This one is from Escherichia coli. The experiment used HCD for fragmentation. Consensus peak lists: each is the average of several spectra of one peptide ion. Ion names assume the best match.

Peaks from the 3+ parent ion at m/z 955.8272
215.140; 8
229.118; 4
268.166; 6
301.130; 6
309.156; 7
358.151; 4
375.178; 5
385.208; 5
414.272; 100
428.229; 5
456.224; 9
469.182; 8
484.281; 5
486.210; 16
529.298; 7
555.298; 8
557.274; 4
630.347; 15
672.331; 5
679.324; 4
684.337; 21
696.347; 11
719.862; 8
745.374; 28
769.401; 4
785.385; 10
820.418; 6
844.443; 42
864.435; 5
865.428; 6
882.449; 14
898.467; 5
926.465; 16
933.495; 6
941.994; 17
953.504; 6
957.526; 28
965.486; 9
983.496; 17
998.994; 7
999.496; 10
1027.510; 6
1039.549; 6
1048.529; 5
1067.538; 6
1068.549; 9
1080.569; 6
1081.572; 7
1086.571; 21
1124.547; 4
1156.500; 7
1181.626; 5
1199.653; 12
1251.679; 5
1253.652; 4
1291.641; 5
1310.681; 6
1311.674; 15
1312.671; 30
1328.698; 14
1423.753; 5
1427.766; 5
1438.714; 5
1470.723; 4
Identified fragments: 414.272 = y4, 529.298 = y5, 630.347 = y6, 745.374 = y7, 844.443 = y8, 957.526 = y9, 1086.571 = y10, 1199.653 = y11, 1328.698 = y12, 1427.766 = y13, 941.994 = y17^2+, 301.130 = b2, 358.151 = b3, 486.210 = b4, 696.347 = b6, 882.449 = b8, 983.496 = b9, 1291.641 = b12, 1438.714 = b13, 1068.549 = y10-H2O, 1310.681 = y12-H2O, 1311.674 = y12-NH3, 469.182 = b4-NH3, 679.324 = b6-NH3, 864.435 = b8-H2O, 865.428 = b8-NH3, 965.486 = b9-H2O, 229.118 = int. VE, 268.166 = int. PGL, 309.156 = int. PPN, 385.208 = int. SVTP, 456.224 = int. PPNF, 555.298 = int. PPNFV, 684.337 = int. PPNFVE
Interpretation: WNGQPISVTPPNFVELEIVDTDPGLK
Estimated confidence: 99%
PTMs: none; Backbone bonds with an ion: 17 of 25; Protein: Elongation factor P (efp, P0A6N4); Residues whose order the peaks leave open: W1-N2, P5-I6, S7-V8, P10-N12, P23-K26